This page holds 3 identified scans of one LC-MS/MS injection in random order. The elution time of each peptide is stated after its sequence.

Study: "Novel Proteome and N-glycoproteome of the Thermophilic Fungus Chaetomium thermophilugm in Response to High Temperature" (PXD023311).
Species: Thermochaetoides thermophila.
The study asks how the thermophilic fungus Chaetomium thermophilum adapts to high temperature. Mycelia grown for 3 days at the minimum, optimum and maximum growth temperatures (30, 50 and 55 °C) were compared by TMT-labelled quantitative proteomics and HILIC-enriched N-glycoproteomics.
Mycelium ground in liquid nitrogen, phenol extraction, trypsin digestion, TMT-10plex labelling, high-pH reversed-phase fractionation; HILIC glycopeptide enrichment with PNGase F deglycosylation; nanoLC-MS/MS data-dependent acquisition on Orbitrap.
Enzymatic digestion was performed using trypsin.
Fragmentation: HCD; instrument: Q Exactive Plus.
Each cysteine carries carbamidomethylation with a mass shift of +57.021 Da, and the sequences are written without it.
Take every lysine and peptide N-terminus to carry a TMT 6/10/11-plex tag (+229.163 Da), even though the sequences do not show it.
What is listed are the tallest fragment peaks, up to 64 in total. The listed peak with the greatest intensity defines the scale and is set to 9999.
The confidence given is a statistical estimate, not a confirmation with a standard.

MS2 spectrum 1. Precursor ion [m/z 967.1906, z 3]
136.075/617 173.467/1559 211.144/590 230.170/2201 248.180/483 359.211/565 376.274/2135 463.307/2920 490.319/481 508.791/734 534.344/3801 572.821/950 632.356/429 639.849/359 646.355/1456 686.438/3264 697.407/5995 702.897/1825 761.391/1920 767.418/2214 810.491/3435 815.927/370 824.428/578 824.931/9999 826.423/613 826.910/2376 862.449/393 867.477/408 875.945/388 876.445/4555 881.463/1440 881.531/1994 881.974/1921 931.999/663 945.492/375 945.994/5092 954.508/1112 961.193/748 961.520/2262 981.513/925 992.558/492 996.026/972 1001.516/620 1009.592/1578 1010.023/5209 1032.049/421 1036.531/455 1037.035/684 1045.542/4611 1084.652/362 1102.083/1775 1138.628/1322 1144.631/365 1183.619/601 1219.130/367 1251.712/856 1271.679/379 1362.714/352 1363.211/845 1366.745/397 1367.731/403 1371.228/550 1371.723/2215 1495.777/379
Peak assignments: {"376.274": "y1 +K", "463.307": "y2 +S", "534.344": "y3 +A", "697.407": "y4 +Y", "810.491": "y5 +L", "881.531": "y6 +A", "1009.592": "y7 +Q", "1138.628": "y8 +E", "1251.712": "y9 +L", "1366.745": "y10 +D", "1495.777": "y11 +E", "359.211": "b1 +E", "508.791": "b5 2+", "1144.631": "b6 +Q", "572.821": "b6 2+", "646.355": "b7 2+ +F", "702.897": "b8 2+ +L", "767.418": "b9 2+ +E", "824.931": "b10 2+ +D", "945.994": "b12 2+ +LE", "1010.023": "b13 2+ +Q", "1045.542": "b14 2+ +A", "1102.083": "b15 2+ +L", "1183.619": "b16 2+ +Y", "1219.130": "b17 2+ +A", "992.558": "y7-NH3", "815.927": "b10-H2O 2+", "1001.516": "b13-NH3 2+", "1036.531": "b14-H2O 2+", "1037.035": "b14-NH3 2+", "961.193": "p-H2O 3+", "961.520": "p-NH3 3+", "136.075": "immonium Y", "230.170": "tag ion"}
Peptide candidates:
1. EGNKEQFLEDLEQALYASK - 99%
Eluted at 34.4 min

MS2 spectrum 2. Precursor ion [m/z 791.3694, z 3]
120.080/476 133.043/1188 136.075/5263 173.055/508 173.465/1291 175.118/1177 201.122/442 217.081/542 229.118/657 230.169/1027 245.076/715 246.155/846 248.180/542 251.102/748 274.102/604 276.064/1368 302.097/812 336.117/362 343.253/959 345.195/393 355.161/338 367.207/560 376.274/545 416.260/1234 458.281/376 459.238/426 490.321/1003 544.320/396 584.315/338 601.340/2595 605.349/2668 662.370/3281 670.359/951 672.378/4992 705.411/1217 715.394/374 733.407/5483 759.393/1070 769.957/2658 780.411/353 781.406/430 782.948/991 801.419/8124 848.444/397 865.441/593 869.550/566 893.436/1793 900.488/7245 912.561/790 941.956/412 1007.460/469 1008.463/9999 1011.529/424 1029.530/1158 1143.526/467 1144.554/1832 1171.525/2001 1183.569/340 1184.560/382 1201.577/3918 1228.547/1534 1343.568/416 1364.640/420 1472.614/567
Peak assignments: {"175.118": "y1 +R", "246.155": "y2 +A", "416.260": "y4 +GI", "544.320": "y5 +Q", "601.340": "y6 +G", "672.378": "y7 +A", "801.419": "y8 +E", "900.488": "y9 +V", "1029.530": "y10 +E", "1144.554": "y11 +N[Deamidated]", "1201.577": "y12 +G", "1364.640": "y13 +Y", "343.253": "b1 +L", "490.321": "b2 +F", "605.349": "b3 +D", "662.370": "b4 +G", "733.407": "b5 +A", "893.436": "b6 +C", "1008.463": "b7 +D", "1171.525": "b8 +Y", "1228.547": "b9 +G", "1343.568": "b10 +N[Deamidated]", "1472.614": "b11 +E", "584.315": "y6-NH3", "1183.569": "y12-H2O", "1184.560": "y12-NH3", "715.394": "b5-H2O", "705.411": "a5", "865.441": "a6", "1143.526": "a8", "173.055": "int DG", "201.122": "int EV-CO", "217.081": "int N[Deamidated]E-CO", "229.118": "int EV", "245.076": "int N[Deamidated]E", "276.064": "int CD", "302.097": "int GN[Deamidated]E", "336.117": "int DYG", "120.080": "immonium F", "133.043": "immonium C(cam)", "136.075": "immonium Y", "230.169": "tag ion"}
Peptide candidates:
1. LFDGACDYGN[Deamidated]EVEAGQGIAR - 99%
Eluted at 25.4 min

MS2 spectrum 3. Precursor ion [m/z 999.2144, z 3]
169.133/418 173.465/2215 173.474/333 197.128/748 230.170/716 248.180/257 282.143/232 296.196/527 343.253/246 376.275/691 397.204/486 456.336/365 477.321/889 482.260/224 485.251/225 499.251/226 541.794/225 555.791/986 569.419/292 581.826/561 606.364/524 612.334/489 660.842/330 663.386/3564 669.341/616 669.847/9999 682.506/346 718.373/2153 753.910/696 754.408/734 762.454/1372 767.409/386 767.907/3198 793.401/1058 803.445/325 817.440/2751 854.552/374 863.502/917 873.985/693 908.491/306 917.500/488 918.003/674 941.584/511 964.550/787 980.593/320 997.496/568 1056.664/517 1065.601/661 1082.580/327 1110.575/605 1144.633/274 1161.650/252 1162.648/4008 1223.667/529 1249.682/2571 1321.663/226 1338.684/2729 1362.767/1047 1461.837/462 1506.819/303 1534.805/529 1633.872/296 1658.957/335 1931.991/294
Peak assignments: {"376.275": "y1 +K", "477.321": "y2 +T", "606.364": "y3 +E", "663.386": "y4 +G", "762.454": "y5 +V", "863.502": "y6 +T", "964.550": "y7 +T", "1065.601": "y8 +T", "1162.648": "y9 +P", "581.826": "y9 2+", "1249.682": "y10 +S", "1362.767": "y11 +I", "1461.837": "y12 +V", "793.401": "b4", "397.204": "b4 2+", "997.496": "b6 +GF", "499.251": "b6 2+", "1110.575": "b7 +I", "555.791": "b7 2+", "1223.667": "b8 +L", "612.334": "b8 2+", "1338.684": "b9 +D", "669.847": "b9 2+", "718.373": "b10 2+ +P", "1534.805": "b11 +V", "767.907": "b11 2+", "1633.872": "b12 +V", "817.440": "b12 2+", "873.985": "b13 2+ +I", "917.500": "b14 2+ +S", "1144.633": "y9-H2O", "1321.663": "b9-NH3", "660.842": "b9-H2O 2+", "908.491": "b14-H2O 2+", "1082.580": "a7", "1506.819": "a11", "169.133": "int PV-CO", "197.128": "int PV", "296.196": "int PVV", "230.170": "tag ion", "918.003": "b14 2+ M+1"}
Peptide candidates:
1. RYEN[Deamidated]GFILDPVVISPTTTVGETK - 98%
Eluted at 29.4 min